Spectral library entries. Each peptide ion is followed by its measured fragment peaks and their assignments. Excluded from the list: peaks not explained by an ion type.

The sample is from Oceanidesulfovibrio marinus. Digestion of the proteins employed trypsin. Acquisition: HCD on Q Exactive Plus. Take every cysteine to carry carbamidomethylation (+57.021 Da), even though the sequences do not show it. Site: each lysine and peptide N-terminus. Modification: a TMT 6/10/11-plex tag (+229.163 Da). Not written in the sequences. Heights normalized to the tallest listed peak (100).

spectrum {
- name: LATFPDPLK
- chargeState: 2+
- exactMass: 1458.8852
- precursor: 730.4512
m/z | abundance | Ion
--- | --- | ---
586.412 | 100 | y3
874.486 | 47 | b6
230.170 | 37 | whole tag
376.275 | 28 | y1
343.253 | 21 | b1
662.406 | 21 | b4
515.338 | 20 | b3
798.491 | 19 | y5
414.291 | 18 | b2
315.259 | 8 | a1
489.359 | 7 | y2
644.397 | 6 | b4-H2O
1117.644 | 5 | y8
634.411 | 5 | a4
945.560 | 5 | y6
721.444 | 4 | precursor-H2O(2+)
1046.608 | 4 | y7
120.081 | 3 | imm(F)
497.328 | 3 | b3-H2O
386.296 | 2 | a2
701.439 | 2 | y4
1084.623 | 2 | b8
213.087 | 2 | int PD
183.149 | 2 | int PL-CO
487.344 | 1 | a3
211.144 | 1 | int PL
}
Probability correct: 0.99

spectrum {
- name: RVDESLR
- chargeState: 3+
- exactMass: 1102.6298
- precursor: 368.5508
m/z | abundance | Ion
--- | --- | ---
175.119 | 100 | y1
300.686 | 90 | b3(2+)
504.276 | 41 | y4
375.235 | 31 | y3
230.170 | 29 | whole tag
408.725 | 25 | b5(2+)
158.092 | 21 | y1-NH3
112.087 | 18 | imm(R-NH3)
365.208 | 14 | b4(2+)
288.202 | 14 | y2
193.639 | 14 | b1(2+)
583.341 | 11 | b3-NH3
102.055 | 8 | imm(E)
619.305 | 8 | y5
468.313 | 8 | b2-NH3
358.209 | 7 | y3-NH3
486.265 | 7 | y4-H2O
357.223 | 7 | y3-H2O
}
Probability correct: 0.99

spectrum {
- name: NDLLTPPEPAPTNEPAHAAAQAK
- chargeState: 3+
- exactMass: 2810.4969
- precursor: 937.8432
m/z | abundance | Ion
--- | --- | ---
786.455 | 100 | b5
1013.532 | 64 | y18(2+)
767.912 | 58 | y13(2+)
376.275 | 54 | y1
851.957 | 42 | y15(2+)
1093.632 | 39 | y9
547.319 | 39 | y9(2+)
685.408 | 38 | b4
788.480 | 36 | y6
717.445 | 34 | y5
230.170 | 29 | whole tag
459.239 | 24 | b2
1109.604 | 24 | b8
646.407 | 24 | y4
572.322 | 17 | b3
1277.693 | 17 | b10
324.154 | 16 | int PPE
932.167 | 15 | precursor-NH3(3+)
575.370 | 14 | y3
463.272 | 14 | y7(2+)
442.193 | 12 | int PTNE
110.072 | 12 | imm(H)
492.246 | 12 | int PPEPA
447.313 | 11 | y2
1064.559 | 11 | y19(2+) iso1
925.543 | 11 | y7
610.284 | 10 | int PAPTNE
758.463 | 9 | a5
1064.057 | 7 | y19(2+)
931.836 | 6 | precursor-H2O(3+)
1012.524 | 6 | b17(2+)
}
Probability correct: 0.99

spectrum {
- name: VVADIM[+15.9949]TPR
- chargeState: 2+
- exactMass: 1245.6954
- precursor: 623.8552
m/z | abundance | Ion
--- | --- | ---
230.170 | 100 | whole tag
614.370 | 76 | b4
329.238 | 49 | b1
569.341 | 48 | y5-CH4SO
175.119 | 47 | y1
255.145 | 30 | y2-NH3
301.243 | 28 | a1
633.338 | 25 | y5
699.459 | 23 | a5
356.193 | 18 | y3-NH3
854.472 | 18 | y8-CH4SO
272.172 | 17 | y2
428.307 | 16 | b2
614.854 | 13 | precursor-H2O(2+)
112.087 | 13 | imm(R-NH3)
727.454 | 12 | b5
918.469 | 11 | y8
}
Probability correct: 0.99